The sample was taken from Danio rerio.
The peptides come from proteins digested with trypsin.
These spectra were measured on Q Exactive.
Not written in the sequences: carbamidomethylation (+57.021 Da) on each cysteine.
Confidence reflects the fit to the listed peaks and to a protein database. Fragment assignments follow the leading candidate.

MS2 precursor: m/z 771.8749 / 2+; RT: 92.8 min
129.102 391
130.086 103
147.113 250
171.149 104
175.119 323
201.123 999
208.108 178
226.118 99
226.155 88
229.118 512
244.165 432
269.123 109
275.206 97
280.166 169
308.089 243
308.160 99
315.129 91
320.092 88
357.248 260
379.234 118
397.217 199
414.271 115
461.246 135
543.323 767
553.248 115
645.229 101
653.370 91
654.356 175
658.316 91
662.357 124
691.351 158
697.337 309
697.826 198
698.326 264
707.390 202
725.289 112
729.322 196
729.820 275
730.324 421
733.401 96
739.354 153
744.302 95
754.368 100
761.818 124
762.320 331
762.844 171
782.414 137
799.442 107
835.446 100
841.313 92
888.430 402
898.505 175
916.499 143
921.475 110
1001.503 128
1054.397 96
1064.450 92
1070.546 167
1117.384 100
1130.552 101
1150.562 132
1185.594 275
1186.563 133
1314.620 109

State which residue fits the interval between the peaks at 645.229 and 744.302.
Gap 99.073: valine (V), residue mass 99.068.

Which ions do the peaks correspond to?
y1-H2O	129.102
y1-NH3	130.086
y1	147.113
a2	201.123
b2	229.118
int(PGN)	269.123
y2	275.206
int(PGNK)	397.217
y5	543.323
b6	645.229
y6-NH3	654.356
b7	744.302
y7-NH3	782.414
y7	799.442
y8	898.505
y10	1070.546
y11	1185.594
y12	1314.620

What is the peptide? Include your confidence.
DLEDGDVQQPGNKK
Match probability: 99%

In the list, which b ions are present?
b2, b6 and b7.

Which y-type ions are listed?
y1, y2, y5, y7, y8, y10, y11 and y12.

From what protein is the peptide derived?
Bromodomain-containing protein 3b isoform X1 (brd3b, A0AC58JHJ2), residues 275 to 288.